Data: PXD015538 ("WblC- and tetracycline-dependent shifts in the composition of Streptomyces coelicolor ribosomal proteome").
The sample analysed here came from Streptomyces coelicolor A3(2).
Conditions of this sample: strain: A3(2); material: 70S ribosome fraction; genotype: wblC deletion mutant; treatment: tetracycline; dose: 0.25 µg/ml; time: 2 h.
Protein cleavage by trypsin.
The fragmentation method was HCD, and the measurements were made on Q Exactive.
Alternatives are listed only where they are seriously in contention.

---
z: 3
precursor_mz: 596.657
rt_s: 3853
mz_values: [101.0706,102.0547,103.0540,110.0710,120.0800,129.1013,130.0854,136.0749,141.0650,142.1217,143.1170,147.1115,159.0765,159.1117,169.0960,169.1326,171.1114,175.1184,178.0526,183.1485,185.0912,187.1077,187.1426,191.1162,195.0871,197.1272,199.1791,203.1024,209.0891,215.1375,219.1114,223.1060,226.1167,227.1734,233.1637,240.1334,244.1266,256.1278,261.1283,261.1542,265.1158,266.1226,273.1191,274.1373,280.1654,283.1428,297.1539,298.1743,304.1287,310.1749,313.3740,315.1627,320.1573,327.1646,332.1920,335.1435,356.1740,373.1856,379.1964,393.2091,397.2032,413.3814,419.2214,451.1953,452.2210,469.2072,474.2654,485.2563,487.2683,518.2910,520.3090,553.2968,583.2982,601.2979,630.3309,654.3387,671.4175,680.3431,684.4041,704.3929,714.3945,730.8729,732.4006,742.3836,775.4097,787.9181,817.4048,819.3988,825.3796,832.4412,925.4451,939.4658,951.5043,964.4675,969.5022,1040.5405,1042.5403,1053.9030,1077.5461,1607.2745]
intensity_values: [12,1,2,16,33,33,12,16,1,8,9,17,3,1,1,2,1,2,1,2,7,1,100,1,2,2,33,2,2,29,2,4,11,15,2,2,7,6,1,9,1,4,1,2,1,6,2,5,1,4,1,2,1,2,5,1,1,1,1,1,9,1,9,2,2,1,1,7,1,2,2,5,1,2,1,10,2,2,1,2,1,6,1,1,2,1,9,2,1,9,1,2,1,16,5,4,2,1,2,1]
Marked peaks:
147.11	y1
261.15	y2
332.19	y3
419.22	y4
518.29	y5
704.39	y7
832.44	y9
969.50	y10
485.26	y10(2+)
1040.54	y11
680.34	y14(2+)
730.87	y15(2+)
215.14	b2
129.10	y1-H2O
130.09	y1-NH3
244.13	y2-NH3
315.16	y3-NH3
197.13	b2-H2O
187.14	a2
141.07	internal-AS-H2O
159.08	internal-AS
159.11	internal-SV-CO
169.10	internal-SV-H2O
185.09	internal-TT-H2O
187.11	internal-SV
191.12	internal-AF-CO
195.09	internal-HG
203.10	internal-TT
219.11	internal-AF
256.13	internal-TTA-H2O
266.12	internal-AHG
273.12	internal-SAN
274.14	internal-TTA
320.16	internal-TAF
110.07	immonium H
120.08	immonium F
Peptide candidates:
1. TLITTAFAHGASVVSANK (99%)
Formula: C79H130N22O25; Calculated monoisotopic mass: 1786.9577 Da; Intensity explained: 58%; Backbone bonds with an ion: 12 of 17; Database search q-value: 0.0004; Protein's organism: Streptomyces coelicolor; Residues the ladder does not order: T1-L2, T5-F7, G10-A11, S12-V13
Likely co-fragmented peptide: ILFYTGVSYK, charge 2, m/z 595.82; its peaks: b2 227.17, y2 310.17, y3 397.20, y5 553.30, y6 654.34, y7 817.40, y8 964.47